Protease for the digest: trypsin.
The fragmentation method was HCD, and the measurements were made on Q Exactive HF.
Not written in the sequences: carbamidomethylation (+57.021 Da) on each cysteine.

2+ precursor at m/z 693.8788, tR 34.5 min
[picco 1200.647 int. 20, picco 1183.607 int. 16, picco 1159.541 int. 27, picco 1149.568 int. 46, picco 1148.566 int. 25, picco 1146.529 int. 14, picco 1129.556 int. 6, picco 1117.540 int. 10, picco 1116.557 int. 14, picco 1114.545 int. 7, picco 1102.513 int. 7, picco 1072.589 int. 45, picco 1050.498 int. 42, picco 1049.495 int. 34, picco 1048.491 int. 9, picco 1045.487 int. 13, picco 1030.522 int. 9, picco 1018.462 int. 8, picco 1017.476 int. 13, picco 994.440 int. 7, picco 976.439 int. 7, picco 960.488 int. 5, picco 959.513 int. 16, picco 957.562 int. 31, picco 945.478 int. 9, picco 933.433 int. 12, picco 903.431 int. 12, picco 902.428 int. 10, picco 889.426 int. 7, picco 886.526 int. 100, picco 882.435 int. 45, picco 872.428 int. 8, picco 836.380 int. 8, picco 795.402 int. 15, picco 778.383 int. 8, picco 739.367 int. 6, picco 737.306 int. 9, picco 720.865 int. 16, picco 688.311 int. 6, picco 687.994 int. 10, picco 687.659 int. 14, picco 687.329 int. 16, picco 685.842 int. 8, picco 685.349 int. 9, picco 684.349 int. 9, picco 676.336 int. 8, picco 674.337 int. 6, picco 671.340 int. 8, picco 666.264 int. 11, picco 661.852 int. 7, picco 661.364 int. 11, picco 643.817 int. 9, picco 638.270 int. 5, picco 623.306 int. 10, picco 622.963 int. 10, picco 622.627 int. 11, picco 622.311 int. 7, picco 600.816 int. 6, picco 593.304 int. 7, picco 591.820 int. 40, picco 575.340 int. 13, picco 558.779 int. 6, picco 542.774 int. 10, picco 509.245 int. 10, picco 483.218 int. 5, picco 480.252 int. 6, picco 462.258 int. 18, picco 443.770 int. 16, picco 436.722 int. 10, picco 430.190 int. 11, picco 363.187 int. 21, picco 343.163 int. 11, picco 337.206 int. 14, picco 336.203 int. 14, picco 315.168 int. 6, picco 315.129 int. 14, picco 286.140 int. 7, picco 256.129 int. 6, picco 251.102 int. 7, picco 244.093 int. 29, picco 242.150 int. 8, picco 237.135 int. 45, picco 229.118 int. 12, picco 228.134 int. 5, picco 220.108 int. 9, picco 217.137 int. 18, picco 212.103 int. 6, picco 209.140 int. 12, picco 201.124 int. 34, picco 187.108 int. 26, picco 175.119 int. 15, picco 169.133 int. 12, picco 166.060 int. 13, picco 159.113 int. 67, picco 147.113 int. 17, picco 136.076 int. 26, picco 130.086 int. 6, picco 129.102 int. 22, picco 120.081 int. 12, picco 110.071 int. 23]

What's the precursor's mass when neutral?
That works out to 1385.743 Da: (m/z − 1.00728) × 2.

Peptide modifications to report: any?
No, none.

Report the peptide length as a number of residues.
Number of residues: 13.

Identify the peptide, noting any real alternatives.
1. SVQDAPTLLVSEK: 0.99

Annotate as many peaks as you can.
129.102 (y1-H2O); 130.086 (y1-NH3); 147.113 (y1); 159.113 (a2); 187.108 (b2); 315.129 (int QDA); 315.168 (b3); 336.203 (y6-NH3^2); 363.187 (y3); 430.190 (b4); 443.770 (y8^2); 462.258 (y4); 483.218 (b5-H2O); 575.340 (y5); 591.820 (y11-H2O^2); 886.526 (y8); 957.562 (y9); 1072.589 (y10); 1200.647 (y11)
Probably co-isolated: DLGGYSTTGDFVR (2+, m/z 694.32): 175.119 (y1); 229.118 (b2); 286.140 (b3); 343.163 (b4); 593.304 (y5); 795.402 (y7); 882.435 (y8); 1102.513 (y10); 1159.541 (y11)